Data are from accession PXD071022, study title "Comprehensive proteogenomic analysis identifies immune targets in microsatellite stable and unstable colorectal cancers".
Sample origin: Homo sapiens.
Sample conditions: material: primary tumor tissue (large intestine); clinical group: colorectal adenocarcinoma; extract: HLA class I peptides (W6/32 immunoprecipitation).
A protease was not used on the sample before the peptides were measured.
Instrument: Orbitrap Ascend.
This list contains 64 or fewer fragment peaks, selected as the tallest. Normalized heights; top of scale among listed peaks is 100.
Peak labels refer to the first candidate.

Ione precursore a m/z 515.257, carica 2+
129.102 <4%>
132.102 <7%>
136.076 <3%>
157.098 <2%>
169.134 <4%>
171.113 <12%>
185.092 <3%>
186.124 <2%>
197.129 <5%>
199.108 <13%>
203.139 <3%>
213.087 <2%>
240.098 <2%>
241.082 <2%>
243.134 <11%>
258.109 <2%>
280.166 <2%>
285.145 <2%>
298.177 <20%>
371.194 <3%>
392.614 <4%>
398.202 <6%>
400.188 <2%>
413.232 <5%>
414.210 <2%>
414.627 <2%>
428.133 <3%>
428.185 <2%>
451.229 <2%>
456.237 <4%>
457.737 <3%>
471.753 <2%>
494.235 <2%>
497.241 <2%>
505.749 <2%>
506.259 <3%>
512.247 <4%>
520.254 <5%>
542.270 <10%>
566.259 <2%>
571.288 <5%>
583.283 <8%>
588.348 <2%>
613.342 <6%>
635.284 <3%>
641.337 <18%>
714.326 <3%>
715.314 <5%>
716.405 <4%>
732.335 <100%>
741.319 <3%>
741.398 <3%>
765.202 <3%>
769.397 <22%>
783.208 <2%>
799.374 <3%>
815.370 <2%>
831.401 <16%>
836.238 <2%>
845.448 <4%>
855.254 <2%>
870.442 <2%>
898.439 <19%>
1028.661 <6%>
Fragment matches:
* 169.134 = internal PV-CO
* 171.113 = a2
* 185.092 = internal PD-CO
* 186.124 = internal GK
* 197.129 = internal PV
* 199.108 = b2
* 213.087 = internal PD
* 280.166 = b3-H2O
* 298.177 = b3
* 398.202 = internal PDGK
* 512.247 = internal PDGKN
* 520.254 = y5
* 583.283 = internal PDGKNA
* 635.284 = y6
* 714.326 = y7-H2O
* 715.314 = y7-NH3
* 732.335 = y7
* 831.401 = y8
Match: TPVPDGKNAM
How sure: probable, 90%
Modified residues: none
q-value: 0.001
Taxon: Homo sapiens
Order not shown by the fragments: T1-P2, G6-M10